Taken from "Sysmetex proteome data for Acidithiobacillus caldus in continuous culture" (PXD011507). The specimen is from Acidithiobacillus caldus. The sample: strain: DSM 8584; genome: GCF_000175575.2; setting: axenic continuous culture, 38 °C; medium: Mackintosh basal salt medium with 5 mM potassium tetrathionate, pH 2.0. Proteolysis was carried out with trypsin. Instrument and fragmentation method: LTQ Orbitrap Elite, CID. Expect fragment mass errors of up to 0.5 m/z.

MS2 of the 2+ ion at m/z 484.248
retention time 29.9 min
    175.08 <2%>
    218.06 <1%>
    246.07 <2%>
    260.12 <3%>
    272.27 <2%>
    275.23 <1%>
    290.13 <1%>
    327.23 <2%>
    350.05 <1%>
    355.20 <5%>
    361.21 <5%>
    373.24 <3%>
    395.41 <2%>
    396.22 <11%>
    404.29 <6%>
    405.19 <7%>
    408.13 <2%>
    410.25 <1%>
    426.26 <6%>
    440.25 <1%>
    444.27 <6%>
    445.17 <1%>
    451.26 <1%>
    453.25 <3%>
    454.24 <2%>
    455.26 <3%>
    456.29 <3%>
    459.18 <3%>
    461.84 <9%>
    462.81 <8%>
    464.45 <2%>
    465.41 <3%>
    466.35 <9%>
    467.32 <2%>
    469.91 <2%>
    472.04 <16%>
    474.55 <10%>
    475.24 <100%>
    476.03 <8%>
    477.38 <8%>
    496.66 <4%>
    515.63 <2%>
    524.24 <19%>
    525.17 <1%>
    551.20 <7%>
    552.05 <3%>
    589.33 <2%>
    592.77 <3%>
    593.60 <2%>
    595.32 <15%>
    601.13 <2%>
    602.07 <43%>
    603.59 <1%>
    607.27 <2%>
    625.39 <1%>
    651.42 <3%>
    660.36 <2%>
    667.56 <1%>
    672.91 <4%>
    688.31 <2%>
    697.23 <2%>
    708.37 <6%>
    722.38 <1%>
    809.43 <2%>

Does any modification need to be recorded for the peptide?
The answer is no.

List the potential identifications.
TGTLAYADR - almost certain

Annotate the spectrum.
361.21 (y3); 524.24 (y4); 595.32 (y5); 708.37 (y6); 405.19 (y7²⁺); 260.12 (b3); 373.24 (b4); 444.27 (b5); 396.22 (y7-H2O²⁺); 355.20 (b4-H2O); 426.26 (b5-H2O); 589.33 (b6-H2O); 475.24 (p-H2O²⁺); 445.17 (b5 M+1); 525.17 (y4 M+1)